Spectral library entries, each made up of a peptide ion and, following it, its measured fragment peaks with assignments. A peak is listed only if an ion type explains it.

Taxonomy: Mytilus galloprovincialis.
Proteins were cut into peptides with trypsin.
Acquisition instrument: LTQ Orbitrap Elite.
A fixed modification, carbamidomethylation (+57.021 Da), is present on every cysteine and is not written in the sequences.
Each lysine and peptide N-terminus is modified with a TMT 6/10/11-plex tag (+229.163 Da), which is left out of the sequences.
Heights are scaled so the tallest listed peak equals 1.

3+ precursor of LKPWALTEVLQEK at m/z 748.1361
<pre>
{230.17, 1.00} whole tag,
{231.10, 0.10} internal TE,
{284.14, 0.08} internal PW,
{315.26, 0.14} a1,
{343.26, 0.19} b1,
{350.76, 0.11} b2^2,
{355.18, 0.11} internal PWA,
{376.28, 0.38} y1,
{505.32, 0.41} y2,
{615.37, 0.03} y3-H2O,
{616.35, 0.16} y3-NH3,
{625.91, 0.11} b7-H2O^2,
{633.38, 0.43} y3,
{672.52, 0.23} a2,
{698.35, 0.04} internal PWALTE,
{700.52, 0.28} b2,
{746.47, 0.48} y4,
{845.54, 0.12} y5,
{955.65, 0.50} a4,
{974.58, 0.08} y6,
{983.65, 0.48} b4,
{1026.69, 0.34} a5,
{1054.69, 0.68} b5,
{1075.62, 0.08} y7,
{1188.70, 0.04} y8,
{1379.85, 0.09} b8-H2O,
{1397.86, 0.47} b8
</pre>
Confidence: 99%

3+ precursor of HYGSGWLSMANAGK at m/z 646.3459
<pre>
{104.05, 0.09} imm(M),
{110.07, 0.20} imm(H),
{136.08, 0.14} imm(Y),
{159.09, 0.82} imm(W),
{191.09, 0.10} internal SM-CO,
{201.12, 0.06} internal LS,
{216.11, 0.06} internal GW-CO,
{219.08, 0.05} internal SM,
{230.17, 0.82} whole tag,
{244.11, 0.05} internal GW,
{328.67, 0.04} b4-H2O^2,
{339.24, 0.11} a1,
{367.23, 0.41} b1,
{376.28, 0.30} y1,
{433.30, 0.54} y2,
{445.73, 0.10} y7-NH3^2,
{502.30, 0.03} a2,
{504.34, 0.40} y3,
{530.30, 0.20} b2,
{587.32, 0.20} b3,
{601.36, 0.08} y4-NH3,
{618.38, 0.35} y4,
{672.39, 0.06} y5-NH3,
{674.35, 0.29} b4,
{689.42, 0.27} y5,
{703.38, 0.09} a5,
{713.36, 0.15} b5-H2O,
{731.37, 1.00} b5,
{820.46, 0.07} y6,
{889.46, 0.42} a6,
{907.49, 0.08} y7,
{917.45, 0.52} b6,
{1002.54, 0.04} a7,
{1030.53, 0.14} b7,
{1099.56, 0.18} b8-H2O,
{1117.56, 0.11} b8
</pre>
Confidence: 99%